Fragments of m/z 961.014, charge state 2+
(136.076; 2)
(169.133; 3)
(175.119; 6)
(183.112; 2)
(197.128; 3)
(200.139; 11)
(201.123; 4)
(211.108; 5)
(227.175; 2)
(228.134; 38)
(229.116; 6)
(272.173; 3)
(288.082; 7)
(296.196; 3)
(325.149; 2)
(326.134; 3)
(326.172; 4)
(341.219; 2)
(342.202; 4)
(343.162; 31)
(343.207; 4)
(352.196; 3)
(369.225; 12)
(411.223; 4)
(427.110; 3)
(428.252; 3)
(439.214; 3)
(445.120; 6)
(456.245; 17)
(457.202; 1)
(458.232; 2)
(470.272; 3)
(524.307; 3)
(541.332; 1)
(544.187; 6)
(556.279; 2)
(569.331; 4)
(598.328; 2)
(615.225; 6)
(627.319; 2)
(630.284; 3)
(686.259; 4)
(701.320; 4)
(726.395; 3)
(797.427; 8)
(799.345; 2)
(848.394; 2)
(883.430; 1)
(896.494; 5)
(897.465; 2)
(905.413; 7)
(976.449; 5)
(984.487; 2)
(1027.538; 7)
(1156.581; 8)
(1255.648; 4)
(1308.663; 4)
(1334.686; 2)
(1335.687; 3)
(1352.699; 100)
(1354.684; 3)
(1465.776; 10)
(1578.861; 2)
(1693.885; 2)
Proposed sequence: NLDLLPVEMVAQQTPPR (high)
Molecular formula: C84H141N23O26S; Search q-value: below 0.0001; Neutral mass: 1920.013 Da; Residues the ladder does not order: N1-L2
Identified fragments:
* 169.13 = internal-PV-28
* 175.12 = y1
* 197.13 = internal-PV
* 200.14 = a2
* 201.12 = internal-LD-28
* 211.11 = b2-17
* 227.18 = internal-LL
* 228.13 = b2
* 229.12 = internal-LD
* 272.17 = y2
* 325.15 = b3-18
* 326.13 = b3-17
* 326.17 = internal-PVE
* 342.20 = internal-LDL
* 343.16 = b3
* 352.20 = y3-17
* 369.23 = y3
* 428.25 = a4
* 439.21 = b4-17
* 456.25 = b4
* 470.27 = y4
* 541.33 = a5
* 556.28 = internal-PVEMV
* 569.33 = b5
* 598.33 = y5
* 627.32 = internal-PVEMVA
* 726.40 = y6
* 797.43 = y7
* 896.49 = y8
* 1027.54 = y9
* 1156.58 = y10
* 1255.65 = y11
* 1334.69 = y12-18
* 1335.69 = y12-18 isotope
* 1352.70 = y12
* 1465.78 = y13
* 1578.86 = y14
* 1693.89 = y15

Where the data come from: The sample under study is from Dreissena polymorpha. The protein sample was treated with trypsin for digestion. Spectra were acquired on Q Exactive HF.